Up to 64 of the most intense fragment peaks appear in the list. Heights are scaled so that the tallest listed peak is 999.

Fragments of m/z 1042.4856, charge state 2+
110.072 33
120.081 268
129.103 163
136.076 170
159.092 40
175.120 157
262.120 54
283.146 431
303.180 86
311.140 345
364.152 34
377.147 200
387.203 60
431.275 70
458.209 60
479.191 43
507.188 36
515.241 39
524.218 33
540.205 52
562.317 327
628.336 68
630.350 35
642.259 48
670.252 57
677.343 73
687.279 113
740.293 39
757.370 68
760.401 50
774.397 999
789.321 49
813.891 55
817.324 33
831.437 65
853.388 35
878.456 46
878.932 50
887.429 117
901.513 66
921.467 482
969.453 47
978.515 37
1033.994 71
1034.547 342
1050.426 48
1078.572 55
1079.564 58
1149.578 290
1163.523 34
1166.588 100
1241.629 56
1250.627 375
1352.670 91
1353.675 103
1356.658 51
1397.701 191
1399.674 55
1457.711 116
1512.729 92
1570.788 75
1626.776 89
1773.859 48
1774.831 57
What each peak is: y1+ 175.120, y2+ 303.180, y3+ 431.275, y4+ 562.317, y5+ 677.343, y6+ 774.397, y7+ 921.467, y8+ 1034.547, y9+ 1149.578, y10+ 1250.627, y11+ 1397.701, y12+ 1512.729, y13+ 1626.776, y13++ 813.891, y14+ 1773.859, y14++ 887.429, b2+ 311.140, b3+ 458.209, b5+ 687.279, b8+ 1050.426, b9+ 1163.523, y6-NH3+ 757.370, b5-NH3+ 670.252, b6-NH3+ 817.324, a2+ 283.146, int. FN 262.120, int. DFT 364.152, int. FND 377.147, int. FNDF 524.218, F immonium 120.081, Y immonium 136.076
Peptide: FYFNDFTDLFPDMKQR
How sure: almost certain
Elemental formula: C98H134N22O27S
Theoretical neutral mass: 2082.9509 Da
Precursor error: +2.7 ppm
Share of listed intensity explained: 74%
Bonds covered: 14 of 15
Species: Nitratidesulfovibrio vulgaris
Precursor neutral mass: 2082.957 Da
Residues whose order the peaks leave open: F1-Y2
Further peaks fit a co-eluting peptide: KTVSDVTGISEEQLATLWSTFASTGKPDR (3+), giving y3+ 387.203, b6+ 630.350, y7+ 760.401, y8+ 831.437, y11+ 1166.588, y12+ 1352.670

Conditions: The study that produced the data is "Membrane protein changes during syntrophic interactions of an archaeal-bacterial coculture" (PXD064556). The study's record names Nitratidesulfovibrio vulgaris str. Hildenborough and Methanococcus maripaludis S2. Conditions of this sample: material: whole cells; medium: CCMA medium, anaerobic, 37 °C; time: stationary phase. Protein cleavage by trypsin. Mass spectrometer: Orbitrap Exploris 480. Fragmentation method: HCD.